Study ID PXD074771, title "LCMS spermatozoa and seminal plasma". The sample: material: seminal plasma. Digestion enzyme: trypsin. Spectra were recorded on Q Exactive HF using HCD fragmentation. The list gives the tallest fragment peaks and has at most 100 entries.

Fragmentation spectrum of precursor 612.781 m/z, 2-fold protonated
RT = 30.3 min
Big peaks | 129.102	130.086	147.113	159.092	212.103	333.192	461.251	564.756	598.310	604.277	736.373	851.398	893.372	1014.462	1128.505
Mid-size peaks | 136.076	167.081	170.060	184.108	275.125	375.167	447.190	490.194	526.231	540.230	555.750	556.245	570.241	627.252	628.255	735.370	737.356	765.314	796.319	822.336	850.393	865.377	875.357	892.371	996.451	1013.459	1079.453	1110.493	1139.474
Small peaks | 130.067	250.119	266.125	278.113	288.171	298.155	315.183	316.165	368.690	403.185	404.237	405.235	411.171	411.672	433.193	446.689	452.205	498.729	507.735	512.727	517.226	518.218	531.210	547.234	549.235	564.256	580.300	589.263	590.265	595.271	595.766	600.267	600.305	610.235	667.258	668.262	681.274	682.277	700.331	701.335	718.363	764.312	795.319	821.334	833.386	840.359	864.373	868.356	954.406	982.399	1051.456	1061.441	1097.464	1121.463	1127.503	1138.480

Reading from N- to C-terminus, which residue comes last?
That is lysine (K).

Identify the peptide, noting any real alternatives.
PNYDHHGAWK
Estimated probability: 99%

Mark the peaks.
212.10  b2
159.09  immonium W
147.11  y1
129.10  y1-H2O
130.09  y1-NH3
461.25  y4
598.31  y5
333.19  y2
735.37  y6
184.11  a2
490.19  b4
892.37  b8
850.39  y7
627.25  b5
1013.46  y8
275.13  HH internal
375.17  b3
136.08  immonium Y
764.31  b6
250.12  NY-CO internal
266.13  HGA internal
316.17  y2-NH3
403.19  HHGA internal
446.69  b8++
452.21  HGAW internal
1127.50  y9
821.33  b7
564.26  y9++
278.11  NY internal
864.37  a8
411.17  b7++
531.21  b9-NH3++
315.18  y2-H2O

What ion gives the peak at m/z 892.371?
The signal at m/z 892.371 is annotated b8: the first 8 residues (PNYDHHGA), charge 1+.

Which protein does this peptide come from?
Seminal plasma protein HSP-1 (P81121), residues 109 to 118 (other genes whose proteins hold it: 3).